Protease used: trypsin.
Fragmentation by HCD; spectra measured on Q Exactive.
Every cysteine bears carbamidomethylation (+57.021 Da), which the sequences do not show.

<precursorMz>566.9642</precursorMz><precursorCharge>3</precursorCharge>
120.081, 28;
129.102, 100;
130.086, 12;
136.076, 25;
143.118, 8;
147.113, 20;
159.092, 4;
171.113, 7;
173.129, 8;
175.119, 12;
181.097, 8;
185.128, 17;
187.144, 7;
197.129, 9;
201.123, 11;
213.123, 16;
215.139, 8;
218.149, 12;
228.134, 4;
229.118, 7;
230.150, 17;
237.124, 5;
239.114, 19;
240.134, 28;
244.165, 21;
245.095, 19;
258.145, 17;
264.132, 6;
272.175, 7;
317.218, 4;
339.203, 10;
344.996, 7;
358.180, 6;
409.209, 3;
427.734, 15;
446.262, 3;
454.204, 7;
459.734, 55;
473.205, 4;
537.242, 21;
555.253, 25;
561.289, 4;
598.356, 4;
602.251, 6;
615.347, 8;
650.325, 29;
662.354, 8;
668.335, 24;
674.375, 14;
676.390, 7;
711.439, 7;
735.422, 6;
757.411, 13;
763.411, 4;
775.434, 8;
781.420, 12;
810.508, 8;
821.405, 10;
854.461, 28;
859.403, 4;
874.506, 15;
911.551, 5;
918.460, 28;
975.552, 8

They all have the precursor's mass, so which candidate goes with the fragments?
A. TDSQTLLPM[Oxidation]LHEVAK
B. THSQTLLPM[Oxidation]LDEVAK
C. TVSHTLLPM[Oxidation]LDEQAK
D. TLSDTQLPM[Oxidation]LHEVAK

Select B (THSQTLLPM[Oxidation]LDEVAK).

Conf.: 0.99
Explained peaks:
y1-H2O 129.102
y1-NH3 130.086
y1 147.113
y2-NH3 201.123
y2 218.149
b2 239.114
y3 317.218
internal LPM[Oxidation] 358.180
y8-CH4SO 2+ 427.734
y4 446.262
b4 454.204
y8 2+ 459.734
internal PM[Oxidation]LD 473.205
b5-H2O 537.242
b5 555.253
y5 561.289
internal PM[Oxidation]LDE 602.251
b6-H2O 650.325
b6 668.335
y6 674.375
y7-CH4SO 757.411
b7-H2O 763.411
b7 781.420
y7 821.405
y8-CH4SO 854.461
y8 918.460